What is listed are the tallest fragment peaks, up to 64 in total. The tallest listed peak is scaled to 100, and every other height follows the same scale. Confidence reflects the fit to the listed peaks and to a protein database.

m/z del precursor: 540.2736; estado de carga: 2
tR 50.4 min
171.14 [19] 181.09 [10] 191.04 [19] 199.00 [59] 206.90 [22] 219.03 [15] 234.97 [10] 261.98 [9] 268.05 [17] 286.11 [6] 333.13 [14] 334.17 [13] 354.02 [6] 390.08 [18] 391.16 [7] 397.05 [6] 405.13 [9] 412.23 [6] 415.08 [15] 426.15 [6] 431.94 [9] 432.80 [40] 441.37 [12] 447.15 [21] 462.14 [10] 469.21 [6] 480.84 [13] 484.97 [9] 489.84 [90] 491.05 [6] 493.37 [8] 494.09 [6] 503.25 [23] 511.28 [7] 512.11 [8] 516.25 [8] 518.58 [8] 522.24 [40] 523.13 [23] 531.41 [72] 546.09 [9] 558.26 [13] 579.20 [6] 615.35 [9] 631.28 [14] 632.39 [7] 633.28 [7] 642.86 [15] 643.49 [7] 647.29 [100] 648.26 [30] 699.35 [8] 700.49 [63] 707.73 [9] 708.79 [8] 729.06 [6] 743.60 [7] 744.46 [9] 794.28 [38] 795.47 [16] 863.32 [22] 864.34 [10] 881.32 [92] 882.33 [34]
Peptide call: TPSFTVNGEK (prob. 0.99)
Taxon: Escherichia coli; Observed mass: 1078.533 Da
Fragment ions: 181.09 -> b2-H2O | 199.00 -> b2 | 268.05 -> b3-H2O | 286.11 -> b3 | 333.13 -> y3 | 405.13 -> a4 | 415.08 -> b4-H2O | 441.37 -> y8++ | 447.15 -> y4 | 489.84 -> y9++ | 516.25 -> b5-H2O | 531.41 -> precursor-H2O++ | 546.09 -> y5 | 647.29 -> y6 | 648.26 -> y6 isotope | 794.28 -> y7 | 795.47 -> y7 isotope | 863.32 -> y8-H2O | 881.32 -> y8 | 882.33 -> y8 isotope

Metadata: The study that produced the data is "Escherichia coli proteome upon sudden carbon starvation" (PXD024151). The sample was prepared from Escherichia coli. Proteolysis was carried out with trypsin. Tandem mass spectra were obtained on LTQ Orbitrap Elite by means of CID fragmentation. Fragment tolerance: 0.5 m/z.